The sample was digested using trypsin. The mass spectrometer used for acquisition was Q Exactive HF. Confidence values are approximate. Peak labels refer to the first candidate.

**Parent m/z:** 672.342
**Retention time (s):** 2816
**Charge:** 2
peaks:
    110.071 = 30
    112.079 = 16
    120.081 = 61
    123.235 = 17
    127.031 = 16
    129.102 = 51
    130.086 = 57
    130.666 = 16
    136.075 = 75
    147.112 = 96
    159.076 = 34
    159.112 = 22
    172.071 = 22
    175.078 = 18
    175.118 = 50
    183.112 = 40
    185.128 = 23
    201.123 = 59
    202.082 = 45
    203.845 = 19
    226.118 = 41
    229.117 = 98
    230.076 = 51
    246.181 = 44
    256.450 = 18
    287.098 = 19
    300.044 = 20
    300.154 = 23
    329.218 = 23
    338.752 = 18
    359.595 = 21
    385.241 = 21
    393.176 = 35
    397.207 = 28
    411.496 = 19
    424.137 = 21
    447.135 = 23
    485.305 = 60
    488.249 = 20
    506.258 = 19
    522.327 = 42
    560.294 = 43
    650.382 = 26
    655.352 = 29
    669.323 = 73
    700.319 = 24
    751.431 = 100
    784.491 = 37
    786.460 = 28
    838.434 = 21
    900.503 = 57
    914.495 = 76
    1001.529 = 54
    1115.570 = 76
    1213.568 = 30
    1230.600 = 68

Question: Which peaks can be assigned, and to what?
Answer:
751.431 y6
229.117 b2
147.112 y1
914.495 y7
1115.570 y9
136.075 imm. Y
1230.600 y10
201.123 a2
130.086 y1-NH3
1001.529 y8
230.076 int(DN)
129.102 y1-H2O
202.082 int(NS)
246.181 y2
522.327 y4
393.176 int(YTQ)
1213.568 y10-NH3
650.382 y5
506.258 int(TQYL)

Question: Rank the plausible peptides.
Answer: LDNSYTQYLVK (confidence 0.90)

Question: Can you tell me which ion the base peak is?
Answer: It is y6 at m/z 751.431: the last 6 residues (TQYLVK), charge 1+.

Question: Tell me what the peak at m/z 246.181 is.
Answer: Ion: y2. m/z: 246.181. Corresponds to the last 2 residues (VK), charge 1+.